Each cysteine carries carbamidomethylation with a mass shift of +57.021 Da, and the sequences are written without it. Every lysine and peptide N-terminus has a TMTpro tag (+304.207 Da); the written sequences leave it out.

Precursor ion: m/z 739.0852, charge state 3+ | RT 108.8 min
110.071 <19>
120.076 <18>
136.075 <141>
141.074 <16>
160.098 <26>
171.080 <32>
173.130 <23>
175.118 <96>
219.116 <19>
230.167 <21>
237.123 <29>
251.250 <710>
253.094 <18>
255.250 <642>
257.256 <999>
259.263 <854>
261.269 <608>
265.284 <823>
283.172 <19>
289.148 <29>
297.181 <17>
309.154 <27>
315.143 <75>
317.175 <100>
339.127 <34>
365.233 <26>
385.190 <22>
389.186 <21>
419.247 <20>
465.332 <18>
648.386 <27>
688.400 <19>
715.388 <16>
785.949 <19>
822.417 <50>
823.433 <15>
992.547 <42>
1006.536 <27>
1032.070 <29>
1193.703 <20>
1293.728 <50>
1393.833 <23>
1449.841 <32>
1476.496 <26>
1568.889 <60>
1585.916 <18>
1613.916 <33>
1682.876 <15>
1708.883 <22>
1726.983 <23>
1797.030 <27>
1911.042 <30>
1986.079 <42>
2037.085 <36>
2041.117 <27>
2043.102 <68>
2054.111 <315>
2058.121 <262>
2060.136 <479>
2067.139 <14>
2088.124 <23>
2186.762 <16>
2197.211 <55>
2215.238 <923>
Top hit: NLDKNTVGYLQWR
ID confidence: 0.90
Competing matches: none close
Formula: C88[13C]14H161N23[15N]4O27 | Explained intensity: 18% | Backbone bonds with an ion: 7 of 12 | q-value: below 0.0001 | Precursor neutral mass: 2214.234 Da
Fragment annotation:
ion	m/z
Y immonium	136.08
y1	175.12
b1	419.25
b7-18^2	688.40
y6	822.42
b5	1193.70
b7	1393.83
y10	1568.89
a9	1585.92
b9	1613.92
b10	1726.98
y12	1797.03
b12	2041.12
prec	2215.24

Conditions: This one is from Cricetulus griseus. Sample details: run type: fraction series; strain: CHO-K1 GS; material: cells; extract: tryptic peptides, high pH reversed-phase fraction; fraction: fraction 4. Digestion protease: trypsin. Which instrument? timsTOF Pro.